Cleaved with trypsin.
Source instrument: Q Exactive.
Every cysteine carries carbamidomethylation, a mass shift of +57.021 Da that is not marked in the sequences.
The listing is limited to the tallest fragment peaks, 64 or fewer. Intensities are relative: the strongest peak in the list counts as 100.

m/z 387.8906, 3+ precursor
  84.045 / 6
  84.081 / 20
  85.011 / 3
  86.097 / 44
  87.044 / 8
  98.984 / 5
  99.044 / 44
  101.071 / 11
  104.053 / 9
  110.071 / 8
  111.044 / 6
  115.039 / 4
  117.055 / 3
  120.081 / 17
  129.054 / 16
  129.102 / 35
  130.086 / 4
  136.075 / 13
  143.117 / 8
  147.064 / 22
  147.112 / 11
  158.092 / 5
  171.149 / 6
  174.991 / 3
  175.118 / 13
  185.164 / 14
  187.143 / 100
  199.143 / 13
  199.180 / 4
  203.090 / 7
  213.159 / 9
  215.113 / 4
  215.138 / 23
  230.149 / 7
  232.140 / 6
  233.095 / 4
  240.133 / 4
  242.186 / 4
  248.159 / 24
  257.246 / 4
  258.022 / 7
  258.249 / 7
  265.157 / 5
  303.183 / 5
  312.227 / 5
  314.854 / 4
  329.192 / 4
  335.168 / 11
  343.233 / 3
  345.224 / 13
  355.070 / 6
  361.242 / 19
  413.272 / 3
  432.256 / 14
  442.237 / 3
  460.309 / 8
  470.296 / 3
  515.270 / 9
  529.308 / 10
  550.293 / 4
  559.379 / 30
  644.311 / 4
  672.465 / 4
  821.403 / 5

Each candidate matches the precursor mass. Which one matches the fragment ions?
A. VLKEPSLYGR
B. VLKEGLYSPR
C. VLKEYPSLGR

Result: C, VLKEYPSLGR. Count of matched b and y ions: 5 for A, 4 for B and 8 for C.

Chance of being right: 99%
Ions assigned:
mz,ion
84.045,imm E-H2O
84.081,imm K-NH3
86.097,imm L/I
136.075,imm Y
158.092,y1-NH3
175.118,y1
185.164,a2
213.159,b2
215.113,y2-NH3
232.140,y2
265.157,y5++
345.224,y3
432.256,y4
470.296,b4
529.308,y5
Another precursor seems to contribute: TLVVLTK, 2+, precursor 387.26. Ions: y1 147.112, b2 215.138, y2 248.159, y3 361.242, b4 413.272, y4 460.309, y5 559.379, y6 672.465